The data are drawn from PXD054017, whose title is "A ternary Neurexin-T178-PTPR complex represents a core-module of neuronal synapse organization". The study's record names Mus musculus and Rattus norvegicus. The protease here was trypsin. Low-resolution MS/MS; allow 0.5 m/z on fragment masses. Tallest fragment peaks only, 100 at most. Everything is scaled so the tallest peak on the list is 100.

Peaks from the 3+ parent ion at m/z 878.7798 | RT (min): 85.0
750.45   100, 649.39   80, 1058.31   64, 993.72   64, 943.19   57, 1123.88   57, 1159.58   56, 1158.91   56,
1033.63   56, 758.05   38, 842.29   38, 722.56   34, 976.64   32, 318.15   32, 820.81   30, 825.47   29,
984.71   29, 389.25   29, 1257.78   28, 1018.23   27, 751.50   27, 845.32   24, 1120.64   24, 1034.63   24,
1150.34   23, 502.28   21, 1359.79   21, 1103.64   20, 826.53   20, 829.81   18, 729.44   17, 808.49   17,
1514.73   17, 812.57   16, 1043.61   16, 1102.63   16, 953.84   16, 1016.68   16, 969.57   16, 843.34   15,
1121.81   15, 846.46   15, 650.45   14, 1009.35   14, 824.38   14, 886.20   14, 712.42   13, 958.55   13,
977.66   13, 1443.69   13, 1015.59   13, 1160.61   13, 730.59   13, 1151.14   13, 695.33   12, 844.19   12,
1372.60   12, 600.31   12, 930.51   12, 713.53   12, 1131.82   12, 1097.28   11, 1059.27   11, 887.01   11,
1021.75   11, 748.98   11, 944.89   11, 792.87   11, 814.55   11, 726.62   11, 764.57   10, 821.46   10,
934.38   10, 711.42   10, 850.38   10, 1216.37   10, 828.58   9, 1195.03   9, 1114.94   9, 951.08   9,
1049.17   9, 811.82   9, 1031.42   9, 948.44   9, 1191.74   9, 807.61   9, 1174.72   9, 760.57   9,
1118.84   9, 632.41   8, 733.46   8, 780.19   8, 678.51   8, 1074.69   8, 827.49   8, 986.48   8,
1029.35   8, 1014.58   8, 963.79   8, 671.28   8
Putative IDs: {"NNSNGLEIGC[Carbamidomethyl]VVDAASGLLTFIANGK": "secure, 99%"}
Error: +2.1 ppm; Explained intensity: 59%; Backbone bonds with an ion: 15 of 25; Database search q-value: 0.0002; Observed mass: 2633.318 Da; Residues the ladder does not order: N1-G5, G9-D13, G25-K26
Ions assigned: 318.15 [y(3)] | 389.25 [y(4)] | 502.28 [y(5)] | 600.31 [b(6)] | 649.39 [y(6)] | 650.45 [y(6) iso1] | 722.56 [b(14)(2+)] | 729.44 [b(7)] | 733.46 [y(7)-17] | 748.98 [b(15)-18(2+)] | 750.45 [y(7)] | 751.50 [y(7) iso1] | 758.05 [b(15)(2+)] | 824.38 [b(8)-18] | 829.81 [b(17)(2+)] | 842.29 [b(8)] | 843.34 [b(8) iso1] | 943.19 [b(19)(2+)] | 953.84 [y(19)(2+)] | 958.55 [y(9)-18] | 976.64 [y(9)] | 977.66 [y(9) iso1] | 984.71 [b(20)-18(2+)] | 993.72 [b(20)(2+)] | 1015.59 [y(10)-18] | 1018.23 [y(20)(2+)] | 1033.63 [y(10)] | 1034.63 [y(10) iso1] | 1058.31 [b(21)-18(2+)] | 1074.69 [y(21)(2+)] | 1102.63 [y(11)-18] | 1120.64 [y(11)] | 1121.81 [y(11) iso1] | 1123.88 [b(22)(2+)] | 1158.91 [b(23)(2+)] | 1174.72 [y(12)-17] | 1191.74 [y(12)] | 1216.37 [b(24)(2+)] | 1372.60 [b(13)] | 1443.69 [b(14)] | 1514.73 [b(15)]